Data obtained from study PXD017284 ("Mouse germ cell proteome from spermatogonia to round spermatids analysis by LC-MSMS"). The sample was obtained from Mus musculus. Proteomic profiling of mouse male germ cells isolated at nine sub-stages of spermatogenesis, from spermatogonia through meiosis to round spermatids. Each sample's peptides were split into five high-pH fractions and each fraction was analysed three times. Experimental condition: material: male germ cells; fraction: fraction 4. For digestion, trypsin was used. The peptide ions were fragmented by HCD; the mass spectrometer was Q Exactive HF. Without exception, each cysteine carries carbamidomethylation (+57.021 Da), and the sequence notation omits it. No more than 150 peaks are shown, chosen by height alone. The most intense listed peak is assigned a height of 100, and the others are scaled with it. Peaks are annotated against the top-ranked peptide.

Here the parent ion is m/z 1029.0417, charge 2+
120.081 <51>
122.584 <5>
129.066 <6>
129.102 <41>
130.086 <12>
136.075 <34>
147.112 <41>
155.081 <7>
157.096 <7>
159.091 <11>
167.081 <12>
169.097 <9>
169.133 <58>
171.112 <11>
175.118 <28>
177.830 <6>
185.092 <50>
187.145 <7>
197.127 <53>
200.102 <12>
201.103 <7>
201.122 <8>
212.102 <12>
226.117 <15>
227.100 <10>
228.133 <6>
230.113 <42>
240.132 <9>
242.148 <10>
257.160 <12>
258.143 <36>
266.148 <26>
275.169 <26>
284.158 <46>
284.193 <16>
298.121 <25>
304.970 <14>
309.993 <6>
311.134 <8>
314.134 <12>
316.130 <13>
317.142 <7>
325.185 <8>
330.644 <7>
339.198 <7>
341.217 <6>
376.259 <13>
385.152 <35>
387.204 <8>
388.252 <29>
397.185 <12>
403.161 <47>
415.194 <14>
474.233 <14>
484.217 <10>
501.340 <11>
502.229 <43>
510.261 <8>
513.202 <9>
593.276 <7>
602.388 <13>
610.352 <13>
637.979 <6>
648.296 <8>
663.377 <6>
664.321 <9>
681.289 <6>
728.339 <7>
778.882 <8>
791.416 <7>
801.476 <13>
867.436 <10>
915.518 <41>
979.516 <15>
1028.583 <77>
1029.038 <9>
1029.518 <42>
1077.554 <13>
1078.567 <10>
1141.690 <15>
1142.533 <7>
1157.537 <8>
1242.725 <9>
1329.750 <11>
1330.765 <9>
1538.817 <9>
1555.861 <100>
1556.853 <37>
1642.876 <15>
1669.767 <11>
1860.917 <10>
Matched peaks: y1 = 147.112; y2 = 275.169; y3 = 388.252; y4 = 501.340; y5 = 602.388; y7 = 801.476; y8 = 915.518; y10 = 1141.690; y11 = 1242.725; y12 = 1329.750; y14 = 1555.861; y15 = 1642.876; y18(2+) = 979.516; b2 = 197.127; b3 = 284.158; b4 = 415.194; b5 = 502.229; b7 = 728.339; y1-H2O = 129.102; y1-NH3 = 130.086; y2-H2O = 257.160; y2-NH3 = 258.143; y14-NH3 = 1538.817; b3-H2O = 266.148; b4-H2O = 397.185; b5-H2O = 484.217; a2 = 169.133; a4 = 387.204; a5 = 474.233; p(2+) = 1029.038; int. PS-CO = 157.096; int. PS-H2O = 167.081; int. PS = 185.092; int. AQ = 200.102; int. QT-H2O = 212.102; int. PE = 227.100; int. LN = 228.133; int. QT = 230.113; int. IQ = 242.148; int. PSM-H2O = 298.121; int. SPE = 314.134; int. PSM = 316.130; int. LLN = 341.217; int. PSMS = 403.161; y12 M+1 = 1330.765; y14 M+1 = 1556.853
Ranking: {"VPSMSPESTLLNAQTLIQK": "near certain"}
Elemental formula: C89H153N23O30S
Monoisotopic mass: 2056.0874 Da
Share of listed intensity explained: 63%
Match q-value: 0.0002
Species: Mus musculus
Measured neutral mass: 2056.069 Da
Order not fixed by the main ion series: P6-E7, A13-Q14